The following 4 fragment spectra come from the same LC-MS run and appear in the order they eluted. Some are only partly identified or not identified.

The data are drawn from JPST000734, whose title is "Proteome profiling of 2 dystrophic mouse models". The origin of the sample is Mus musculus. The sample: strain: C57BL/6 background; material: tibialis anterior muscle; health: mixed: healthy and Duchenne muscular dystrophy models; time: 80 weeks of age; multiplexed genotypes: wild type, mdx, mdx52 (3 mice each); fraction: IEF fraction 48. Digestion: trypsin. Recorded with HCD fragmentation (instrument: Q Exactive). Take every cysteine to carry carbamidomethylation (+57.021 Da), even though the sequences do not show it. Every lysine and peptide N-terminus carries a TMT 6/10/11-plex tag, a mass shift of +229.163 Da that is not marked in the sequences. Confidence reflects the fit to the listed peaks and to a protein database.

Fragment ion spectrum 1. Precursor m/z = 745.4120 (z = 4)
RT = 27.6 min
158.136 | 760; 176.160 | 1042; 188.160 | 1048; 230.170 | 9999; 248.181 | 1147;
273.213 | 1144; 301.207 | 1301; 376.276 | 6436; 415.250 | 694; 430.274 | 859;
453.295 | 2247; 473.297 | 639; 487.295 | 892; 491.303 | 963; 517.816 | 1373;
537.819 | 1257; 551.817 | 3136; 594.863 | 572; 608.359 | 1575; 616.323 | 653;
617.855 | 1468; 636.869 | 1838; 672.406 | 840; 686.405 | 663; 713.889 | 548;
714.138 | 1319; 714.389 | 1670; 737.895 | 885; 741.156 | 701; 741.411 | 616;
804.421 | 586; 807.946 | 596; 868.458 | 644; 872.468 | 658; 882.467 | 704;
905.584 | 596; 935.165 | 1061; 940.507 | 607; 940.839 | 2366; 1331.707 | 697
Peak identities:
230.170 → tag ion
273.213 → a1
301.207 → b1
376.276 → y1
415.250 → b2
453.295 → y4²⁺
473.297 → y2-H2O
487.295 → b5²⁺
491.303 → y2
517.816 → y5²⁺
551.817 → b6²⁺
608.359 → b7²⁺
616.323 → b4
617.855 → y7²⁺
636.869 → b8²⁺
686.405 → b9²⁺
737.895 → y9-NH3²⁺
807.946 → b11²⁺
872.468 → b12²⁺
905.584 → y4
Ranked matches:
#1 ANSNKELGVDQEAEEGKDK isolated at M+1 - very strong, 99%
Modified residues: only the fixed ones
Chemical formula: C115[13C]16H217N29[15N]4O44
Bond coverage: 14 of 18
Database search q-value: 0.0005
Protein: Calpain-3 (Capn3, Q64691)
Position in protein: 609-627

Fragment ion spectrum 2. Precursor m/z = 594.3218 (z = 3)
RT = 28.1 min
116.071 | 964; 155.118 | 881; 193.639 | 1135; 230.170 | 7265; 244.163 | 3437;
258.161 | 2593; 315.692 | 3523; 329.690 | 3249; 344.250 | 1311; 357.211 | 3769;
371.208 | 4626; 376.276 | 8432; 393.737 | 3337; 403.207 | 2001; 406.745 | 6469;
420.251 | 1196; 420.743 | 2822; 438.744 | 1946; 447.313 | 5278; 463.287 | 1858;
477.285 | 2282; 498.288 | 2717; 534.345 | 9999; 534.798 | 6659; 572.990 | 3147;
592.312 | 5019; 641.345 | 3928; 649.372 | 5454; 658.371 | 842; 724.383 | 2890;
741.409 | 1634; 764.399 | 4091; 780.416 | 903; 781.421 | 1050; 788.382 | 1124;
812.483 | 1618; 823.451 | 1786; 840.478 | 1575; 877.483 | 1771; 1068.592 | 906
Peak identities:
193.639 → b1²⁺
230.170 → tag ion
258.161 → b2²⁺
329.690 → b3²⁺
376.276 → y1
403.207 → b4²⁺
447.313 → y2
498.288 → b2-NH3
534.345 → y3
572.990 → precursor-CH4SO³⁺
641.345 → b3-NH3
649.372 → y4
658.371 → b3
741.409 → b4-CH4SO
764.399 → y5
788.382 → b4-NH3
840.478 → b5-CH4SO
877.483 → y6
1068.592 → b7-CH4SO
Ranked matches:
#1 REE(+14.02)M(+15.99)VLDDSAK - strong, 85%
Modified residues: methylation on E3 and oxidation on M4
Chemical formula: C69[13C]8H131N17[15N]2O26S
Bond coverage: 10 of 10
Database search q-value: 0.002
Protein: Sarcoplasmic/endoplasmic reticulum calcium ATPase 1 (Atp2a1, Q8R429)
Position in protein: 573-583

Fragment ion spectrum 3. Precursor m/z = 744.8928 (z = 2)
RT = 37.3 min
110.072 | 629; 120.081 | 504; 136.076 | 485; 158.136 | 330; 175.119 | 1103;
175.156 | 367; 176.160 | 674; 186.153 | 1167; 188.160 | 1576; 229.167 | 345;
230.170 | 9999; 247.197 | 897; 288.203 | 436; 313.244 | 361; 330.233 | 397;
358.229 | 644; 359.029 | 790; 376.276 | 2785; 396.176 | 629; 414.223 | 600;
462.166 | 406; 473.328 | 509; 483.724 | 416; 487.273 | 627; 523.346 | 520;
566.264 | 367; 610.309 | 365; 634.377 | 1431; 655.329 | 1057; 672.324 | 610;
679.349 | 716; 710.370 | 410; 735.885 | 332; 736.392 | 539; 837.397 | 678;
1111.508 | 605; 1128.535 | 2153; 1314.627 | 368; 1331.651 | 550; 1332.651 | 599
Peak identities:
120.081 → imm. F
230.170 → tag ion
330.233 → a1
358.229 → b1
376.276 → y1
487.273 → b2
523.346 → y2
672.324 → y3-H2O
735.885 → precursor-H2O²⁺
736.392 → precursor-NH3²⁺
Ranked matches:
#1 QEIAQEFK and a calcium ion in place of two protons (+37.947 Da), position not fixed by the fragments - strong, 90%
Protein: Annexin A5 (Anxa5, P48036)
Position in protein: 49-56

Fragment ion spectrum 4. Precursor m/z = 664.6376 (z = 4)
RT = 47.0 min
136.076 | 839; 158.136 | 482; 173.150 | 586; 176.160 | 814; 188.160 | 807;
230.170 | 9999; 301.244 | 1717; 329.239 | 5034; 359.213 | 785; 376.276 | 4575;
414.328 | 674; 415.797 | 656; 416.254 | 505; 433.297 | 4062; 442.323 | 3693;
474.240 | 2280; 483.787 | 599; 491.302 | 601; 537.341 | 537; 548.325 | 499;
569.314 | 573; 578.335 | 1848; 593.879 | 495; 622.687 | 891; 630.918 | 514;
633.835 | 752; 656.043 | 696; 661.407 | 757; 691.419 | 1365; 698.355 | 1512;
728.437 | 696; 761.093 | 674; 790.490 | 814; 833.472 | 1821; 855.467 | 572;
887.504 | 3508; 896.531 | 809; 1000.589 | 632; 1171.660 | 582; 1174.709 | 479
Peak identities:
136.076 → imm. Y
230.170 → tag ion
359.213 → b1
376.276 → y1
416.254 → b3²⁺
474.240 → b2
491.302 → y2
569.314 → b5²⁺
578.335 → y3
622.687 → b9³⁺
630.918 → y7²⁺
633.835 → b6²⁺
691.419 → y4
698.355 → b7²⁺
790.490 → y5
Ranked matches:
#1 EDKYE(+14.02)EEIKVLSDK - moderate, 80%
#2 EDKYEE(+14.02)EIKVLSDK - very weak, 10%
Protein: Tropomyosin alpha-1 chain (Tpm1, P58771)
Position in protein: 218-231